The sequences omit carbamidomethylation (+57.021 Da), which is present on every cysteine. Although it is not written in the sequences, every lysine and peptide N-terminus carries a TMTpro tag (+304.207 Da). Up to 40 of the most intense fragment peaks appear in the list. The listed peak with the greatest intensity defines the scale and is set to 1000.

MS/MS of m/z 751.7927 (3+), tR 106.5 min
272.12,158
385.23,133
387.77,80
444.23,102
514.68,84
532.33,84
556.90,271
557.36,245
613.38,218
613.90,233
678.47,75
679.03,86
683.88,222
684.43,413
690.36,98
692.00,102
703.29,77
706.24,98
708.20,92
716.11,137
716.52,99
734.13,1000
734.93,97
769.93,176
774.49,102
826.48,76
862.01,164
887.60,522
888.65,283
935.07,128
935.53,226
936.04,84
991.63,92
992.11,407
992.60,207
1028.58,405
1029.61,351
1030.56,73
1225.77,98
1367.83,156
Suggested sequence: LTALALPGALPSQLAFIPR
Match probability: 0.90
PTMs: only the fixed ones | Formula: C100[13C]7H178N24[15N]2O26 | Theoretical neutral mass: 2252.3581 Da | Cleavages seen: 9 of 18 | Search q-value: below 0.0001 | Source protein: Uncharacterized protein (KY5_4994c, A0A291QEH9) | Position in protein: 418-436 | Protein's organism: Streptomyces formicae | Precursor neutral mass: 2252.356 Da | Order taken from the database: L1-L4, P7-A9, P11-Q13, L14-A15, P18-R19
Ion assignments:
ion	m/z
b6	887.60
y9	1028.58
b6 isotope	888.65
b9++	556.90
b16++	935.53
y13++	683.88
b10++	613.38
b13++	769.93
b15++	862.01
y2	272.12
y3	385.23
b5	774.49
y6	716.52
b10	1225.77
b17++	991.63
y9++	514.68
y4	532.33
b5++	387.77
b4	703.29

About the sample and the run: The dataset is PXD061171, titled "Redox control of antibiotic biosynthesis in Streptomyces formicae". Species: Streptomyces formicae. Experimental condition: material: whole-cell biomass; medium: SFM agar; time: 5 days growth. The digestion used trypsin. Fragmentation by CID; spectra measured on Orbitrap Eclipse. The fragment scans are low resolution (about ±0.5 m/z).